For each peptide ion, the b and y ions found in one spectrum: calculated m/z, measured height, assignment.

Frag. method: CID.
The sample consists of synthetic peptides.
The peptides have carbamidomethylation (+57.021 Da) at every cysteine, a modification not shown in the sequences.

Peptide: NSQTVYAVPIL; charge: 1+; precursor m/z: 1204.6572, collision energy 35
{863.43, 100} (b8),{1073.56, 16} (b10),{764.36, 11} (b7),{675.41, 7} (y6),{693.32, 5} (b6),{512.34, 3} (y5),{530.26, 2} (b5),{431.19, 2} (b4),
{441.31, 1} (y4),{774.48, 1} (y7),{342.24, 1} (y3),{1003.58, 1} (y9),{960.48, 1} (b9)

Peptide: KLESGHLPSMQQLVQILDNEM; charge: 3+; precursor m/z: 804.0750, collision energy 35
{774.91, 100} (b14 2+),{895.49, 76} (b16 2+),{952.03, 65} (b17 2+),{1131.08, 50} (b20 2+),{838.94, 40} (b15 2+),{725.38, 34} (b13 2+),{668.84, 29} (b12 2+),{862.40, 27} (y7),
{862.48, 27} (b8),{1009.54, 25} (b18 2+),{1066.56, 21} (b19 2+),{621.25, 14} (y5),{734.34, 11} (y6),{604.81, 11} (b11 2+),{961.47, 8} (y8),{765.43, 7} (b7),
{508.17, 6} (y4),{1074.55, 5} (y9),{1020.50, 3} (y18 2+),{652.34, 3} (b6),{1202.61, 3} (y10),{540.78, 2} (b10 2+),{1085.02, 2} (y19 2+),{393.14, 2} (y3),
{475.26, 2} (b9 2+),{1330.67, 2} (y11),{279.10, 2} (y2),{1141.56, 2} (y20 2+),{383.22, 1} (b7 2+),{1080.55, 1} (b10),{949.51, 1} (b9),{371.23, 1} (b3),
{948.47, 1} (y16 2+),{1208.61, 1} (b11),{458.26, 1} (b4),{1645.79, 1} (y14),{1548.74, 1} (y13),{1548.82, 1} (b14),{515.28, 1} (b5),{1461.71, 1} (y12),
{1336.67, 1} (b12),{242.19, 1} (b2),{258.14, 1} (b5 2+),{1449.75, 1} (b13),{1758.88, 1} (y15)

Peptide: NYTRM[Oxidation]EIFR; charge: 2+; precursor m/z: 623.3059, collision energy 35
{435.27, 100} (y3),{811.34, 61} (b6),{1071.49, 47} (b8),{924.42, 30} (b7),{535.26, 24} (b4),{536.25, 21} (b8 2+),{322.19, 20} (y2),{711.35, 19} (y5),
{566.28, 17} (y8 2+),{564.31, 16} (y4),{278.11, 12} (b2),{484.75, 10} (y7 2+),{434.23, 7} (y6 2+),{682.30, 6} (b5),{379.16, 6} (b3),{175.12, 4} (y1),
{406.17, 3} (b6 2+),{462.72, 3} (b7 2+),{968.50, 3} (y7),{268.13, 1} (b4 2+),{356.18, 1} (y5 2+),{341.65, 1} (b5 2+),{867.45, 1} (y6),{282.66, 1} (y4 2+),
{1131.56, 1} (y8)

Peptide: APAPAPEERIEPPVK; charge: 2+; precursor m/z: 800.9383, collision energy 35
{1161.59, 100} (b11),{681.37, 88} (y12 2+),{440.29, 54} (y4),{716.89, 33} (y13 2+),{727.89, 24} (b14 2+),{765.42, 17} (y14 2+),{1193.65, 16} (y10),{597.33, 14} (y10 2+),
{1361.74, 10} (y12),{967.56, 6} (y8),{1454.76, 6} (b14),{1432.78, 5} (y13),{678.35, 5} (b13 2+),{343.23, 5} (y3),{838.51, 4} (y7),{632.85, 3} (y11 2+),
{1032.55, 3} (b10),{629.82, 3} (b12 2+),{408.22, 3} (b5),{1258.64, 3} (b12),{763.36, 3} (b8),{634.32, 2} (b7),{1264.69, 2} (y11),{581.30, 2} (b11 2+),
{484.28, 2} (y8 2+),{337.19, 2} (b4),{919.46, 1} (b9),{240.13, 1} (b3),{548.80, 1} (y9 2+),{569.33, 1} (y5),{460.24, 1} (b9 2+),{1096.60, 1} (y9),
{505.28, 1} (b6),{246.18, 1} (y2),{1355.70, 1} (b13),{1529.83, 1} (y14)

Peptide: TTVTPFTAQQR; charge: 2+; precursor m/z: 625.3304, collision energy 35
{847.44, 100} (y7),{403.22, 30} (b4),{948.49, 26} (y8),{424.22, 22} (y7 2+),{524.28, 15} (y9 2+),{474.75, 13} (y8 2+),{603.32, 8} (y5),{1047.56, 8} (y9),
{502.27, 7} (y4),{431.24, 6} (y3),{302.16, 4} (y5 2+),{302.17, 4} (b3),{203.10, 3} (b2),{303.18, 3} (y2),{750.39, 2} (y6),{647.34, 2} (b6),
{748.39, 2} (b7),{819.42, 2} (b8),{1075.54, 1} (b10),{947.48, 1} (b9),{574.81, 1} (y10 2+),{500.27, 1} (b5),{175.12, 1} (y1)

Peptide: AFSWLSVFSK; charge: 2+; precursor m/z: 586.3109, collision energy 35
{953.51, 100} (y8),{567.31, 54} (y5),{680.40, 44} (y6),{866.48, 23} (y7),{219.11, 23} (b2),{605.31, 20} (b5),{381.21, 20} (y3),{480.28, 16} (y4),
{477.26, 15} (y8 2+),{692.34, 10} (b6),{306.14, 10} (b3),{492.22, 8} (b4),{234.14, 7} (y2),{791.41, 7} (b7),{938.48, 4} (b8),{550.79, 4} (y9 2+),
{1025.51, 4} (b9),{433.74, 1} (y7 2+),{340.70, 1} (y6 2+),{284.16, 1} (y5 2+),{1100.58, 1} (y9)

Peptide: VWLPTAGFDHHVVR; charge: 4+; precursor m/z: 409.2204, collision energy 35
{483.75, 100} (y8 2+),{450.24, 91} (y12 3+),{519.27, 57} (y9 2+),{324.19, 56} (y5 2+),{286.15, 33} (b2),{346.51, 31} (y9 3+),{322.83, 27} (y8 3+),{455.24, 18} (y7 2+),
{399.24, 18} (b3),{381.70, 13} (y6 2+),{512.27, 12} (y13 3+),{255.66, 10} (y4 2+),{373.26, 8} (y3),{647.37, 8} (y5),{187.13, 7} (y3 2+),{510.31, 6} (y4),
{569.79, 5} (y10 2+),{597.34, 5} (b5),{303.83, 5} (y7 3+),{668.38, 4} (b6),{380.20, 4} (y10 3+),{496.29, 4} (b4),{175.12, 3} (y1),{631.31, 3} (b11 2+),
{421.21, 2} (b11 3+),{725.40, 2} (b7),{216.46, 2} (y5 3+),{274.19, 2} (y2),{412.55, 2} (y11 3+),{454.23, 1} (b12 3+),{562.78, 1} (b10 2+),{487.25, 1} (b13 3+),
{762.40, 1} (y6),{674.86, 1} (y12 2+),{730.38, 1} (b13 2+),{987.49, 1} (b9)

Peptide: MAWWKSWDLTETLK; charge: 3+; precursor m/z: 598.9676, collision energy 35
{796.91, 100} (y12 2+),{832.43, 37} (y13 2+),{703.87, 35} (y11 2+),{704.42, 35} (y6),{591.33, 7} (y5),{203.08, 6} (b2),{819.45, 5} (y7),{389.16, 5} (b3),
{546.24, 5} (b8 2+),{546.78, 5} (y9 2+),{610.83, 3} (y10 2+),{1092.56, 3} (y9),{503.27, 2} (y8 2+),{490.29, 2} (y4),{575.24, 1} (b4),{352.71, 1} (y6 2+),
{768.35, 1} (b12 2+),{790.37, 1} (b6),{1091.48, 1} (b8),{361.24, 1} (y3),{488.73, 1} (b7 2+),{976.45, 1} (b7),{653.31, 1} (b10 2+),{410.23, 1} (y7 2+),
{717.83, 1} (b11 2+),{1220.65, 1} (y10),{296.17, 1} (y5 2+),{1005.53, 1} (y8),{1204.56, 1} (b9),{602.78, 1} (b9 2+),{260.20, 1} (y2),{395.69, 1} (b6 2+)

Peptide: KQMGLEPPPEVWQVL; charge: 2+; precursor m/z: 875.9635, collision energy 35
{687.35, 100} (b6),{1064.58, 96} (y9),{810.42, 87} (b14 2+),{760.88, 34} (b13 2+),{1206.62, 16} (b11),{558.31, 11} (b5),{1392.70, 8} (b12),{967.52, 6} (y8),
{1193.62, 6} (y10),{784.40, 5} (b7),{1107.55, 5} (b10),{545.31, 3} (y4),{696.85, 3} (b12 2+),{1363.73, 2} (y12),{603.81, 1} (b11 2+),{1520.76, 1} (b13),
{359.23, 1} (y3),{881.45, 1} (b8),{388.20, 1} (b3),{1494.77, 1} (y13),{644.38, 1} (y5),{445.22, 1} (b4),{978.51, 1} (b9),{773.42, 1} (y6),
{1306.70, 1} (y11),{441.23, 1} (b8 2+),{554.28, 1} (b10 2+),{257.16, 1} (b2),{1622.82, 1} (y14)

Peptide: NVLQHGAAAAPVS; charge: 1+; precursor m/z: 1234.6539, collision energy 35
{933.49, 100} (b10),{862.45, 37} (b9),{1129.61, 24} (b12),{791.42, 16} (b8),{720.38, 11} (b7),{780.40, 5} (y9),{592.32, 5} (b5),{649.34, 3} (b6),
{1021.54, 3} (y11),{1030.54, 2} (b11),{1120.61, 1} (y12),{643.34, 1} (y8),{908.46, 1} (y10),{455.26, 1} (b4),{373.21, 1} (y4),{444.25, 1} (y5),
{515.28, 1} (y6),{586.32, 1} (y7)